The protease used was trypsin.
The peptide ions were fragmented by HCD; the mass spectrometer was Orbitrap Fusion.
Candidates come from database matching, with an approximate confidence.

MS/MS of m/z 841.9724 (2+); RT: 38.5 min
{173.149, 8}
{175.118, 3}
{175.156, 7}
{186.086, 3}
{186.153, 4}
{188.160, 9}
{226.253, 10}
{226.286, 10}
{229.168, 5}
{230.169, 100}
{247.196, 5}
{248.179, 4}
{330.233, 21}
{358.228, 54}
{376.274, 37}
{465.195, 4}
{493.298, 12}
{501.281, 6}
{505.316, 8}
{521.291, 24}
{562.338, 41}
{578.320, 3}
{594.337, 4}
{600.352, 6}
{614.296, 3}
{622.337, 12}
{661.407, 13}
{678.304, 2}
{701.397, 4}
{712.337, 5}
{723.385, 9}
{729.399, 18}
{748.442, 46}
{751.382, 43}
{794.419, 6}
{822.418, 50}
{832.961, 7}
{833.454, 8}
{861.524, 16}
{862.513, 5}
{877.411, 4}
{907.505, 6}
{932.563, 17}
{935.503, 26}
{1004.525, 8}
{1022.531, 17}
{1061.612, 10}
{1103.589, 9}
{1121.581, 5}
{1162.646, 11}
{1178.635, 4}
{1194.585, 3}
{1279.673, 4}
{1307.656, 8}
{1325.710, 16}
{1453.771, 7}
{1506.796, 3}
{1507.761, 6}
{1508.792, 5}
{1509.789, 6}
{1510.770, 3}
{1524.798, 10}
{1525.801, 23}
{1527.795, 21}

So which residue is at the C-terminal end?
It is lysine (K).

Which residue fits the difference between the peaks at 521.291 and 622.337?
Here the gap is 101.046, a match for threonine (T) with its residue mass of 101.048.

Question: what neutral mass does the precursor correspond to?
1681.930 Da, from (m/z − 1.00728) × 2.

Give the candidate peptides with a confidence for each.
(tmt)-QYTEAISVGEK(tmt), almost certain, 99%

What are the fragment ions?
  230.17 whole tag
  358.23 b1
  822.42 b5
  748.44 y5
  751.38 b4
  562.34 y3
  376.27 y1
  935.50 b6
  521.29 b2
  330.23 a1
  1022.53 b7
  932.56 y7
  1325.71 y10
  861.52 y6
  661.41 y4
  622.34 b3
  493.30 a2
  1162.65 y9
  1061.61 y8
  1103.59 b8-H2O
  723.39 a4
  505.32 y2
  1307.66 b10
  1004.53 b7-H2O
  833.45 precursor-NH3++
  832.96 precursor-H2O++
  794.42 a5
  907.51 a6
  1279.67 a10
  1178.64 b9
  594.34 a3
  465.20 internal YTEA

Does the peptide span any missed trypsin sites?
There are none.

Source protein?
CCR4-NOT transcription complex subunit 10 (CNOT10, Q9H9A5), residues 125 to 135.